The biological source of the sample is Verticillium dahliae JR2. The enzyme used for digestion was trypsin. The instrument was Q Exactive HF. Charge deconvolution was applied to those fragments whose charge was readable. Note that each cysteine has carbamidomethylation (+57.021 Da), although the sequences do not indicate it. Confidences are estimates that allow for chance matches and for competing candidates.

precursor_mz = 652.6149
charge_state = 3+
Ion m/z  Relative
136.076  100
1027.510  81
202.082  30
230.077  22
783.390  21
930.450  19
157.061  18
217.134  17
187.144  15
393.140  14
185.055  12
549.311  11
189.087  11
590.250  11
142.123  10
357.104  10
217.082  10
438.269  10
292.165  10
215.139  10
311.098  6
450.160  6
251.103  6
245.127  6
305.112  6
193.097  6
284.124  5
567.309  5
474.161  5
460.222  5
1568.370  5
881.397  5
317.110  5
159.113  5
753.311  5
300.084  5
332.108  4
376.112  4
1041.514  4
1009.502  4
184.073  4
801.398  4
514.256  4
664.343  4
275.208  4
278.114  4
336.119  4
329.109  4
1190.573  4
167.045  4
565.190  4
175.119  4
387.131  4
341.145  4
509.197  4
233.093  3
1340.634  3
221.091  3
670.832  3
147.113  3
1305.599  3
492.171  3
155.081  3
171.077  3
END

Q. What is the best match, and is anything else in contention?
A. SNDGYNDYPFSEEYKK (very strong, 99%)

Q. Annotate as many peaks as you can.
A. 136.076 -> immonium Y; 147.113 -> y1+; 184.073 -> b2-H2O+; 185.055 -> b2-NH3+; 189.087 -> internal SE-CO; 193.097 -> internal GY-CO; 202.082 -> b2+; 217.082 -> internal SE; 217.134 -> internal PF-CO; 221.091 -> internal GY; 230.077 -> internal ND; 245.127 -> internal PF; 275.208 -> y2+; 278.114 -> internal YN; 292.165 -> internal YK; 300.084 -> b3-NH3+; 317.110 -> b3+; 336.119 -> internal DGY; 357.104 -> b4-NH3+; 393.140 -> internal YND; 438.269 -> y3+; 450.160 -> internal NDGY; 514.256 -> y8++; 567.309 -> y4+; 753.311 -> internal PFSEEY; 783.390 -> y6+; 930.450 -> y7+; 1009.502 -> y8-H2O+; 1027.510 -> y8+; 1190.573 -> y9+; 1305.599 -> y10+

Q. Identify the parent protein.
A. NADH:flavin oxidoreductase/NADH oxidase N-terminal domain-containing protein (BJF96_g6119, A0AA44WGU6), residues 368 to 383 (other genes whose proteins hold it: 1).